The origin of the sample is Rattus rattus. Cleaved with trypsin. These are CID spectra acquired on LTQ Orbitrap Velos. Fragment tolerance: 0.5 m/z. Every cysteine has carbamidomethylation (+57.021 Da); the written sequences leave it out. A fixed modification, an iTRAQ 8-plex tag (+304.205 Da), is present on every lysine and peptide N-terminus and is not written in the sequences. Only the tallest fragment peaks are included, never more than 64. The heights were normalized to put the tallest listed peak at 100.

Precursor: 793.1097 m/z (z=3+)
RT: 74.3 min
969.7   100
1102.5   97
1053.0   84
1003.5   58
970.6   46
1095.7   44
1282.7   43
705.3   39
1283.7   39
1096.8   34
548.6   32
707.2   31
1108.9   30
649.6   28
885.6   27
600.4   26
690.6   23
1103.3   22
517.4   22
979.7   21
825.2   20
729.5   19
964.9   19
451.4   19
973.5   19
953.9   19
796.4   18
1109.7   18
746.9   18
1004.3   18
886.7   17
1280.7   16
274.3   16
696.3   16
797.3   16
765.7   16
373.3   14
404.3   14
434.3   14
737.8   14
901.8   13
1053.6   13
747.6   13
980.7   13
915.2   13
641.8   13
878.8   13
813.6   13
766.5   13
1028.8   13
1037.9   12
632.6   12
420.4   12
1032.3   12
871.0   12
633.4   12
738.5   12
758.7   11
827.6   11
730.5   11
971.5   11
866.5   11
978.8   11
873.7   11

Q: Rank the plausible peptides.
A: {"VIFTGM(+15.99)PTDPLVGEQVVVR": "very high, 99%"}

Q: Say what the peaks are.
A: 274.3 (y2); 373.3 (y3); 600.4 (y5); 729.5 (y6); 885.6 (y8); 1095.7 (y10); 548.6 (y10++); 705.3 (y13++); 404.3 (b1); 517.4 (b2); 765.7 (b4); 969.7 (b6); 1282.7 (b9); 641.8 (b9++); 690.6 (b10++); 746.9 (b11++); 796.4 (b12++); 825.2 (b13++); 953.9 (b15++); 1003.5 (b16++); 1053.0 (b17++); 1102.5 (b18++); 730.5 (y6 iso1); 886.7 (y8 iso1); 970.6 (b6 iso1); 1096.8 (y10 iso1); 1283.7 (b9 iso1)

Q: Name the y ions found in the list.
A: y2, y3, y5, y6, y8, y10 and y13.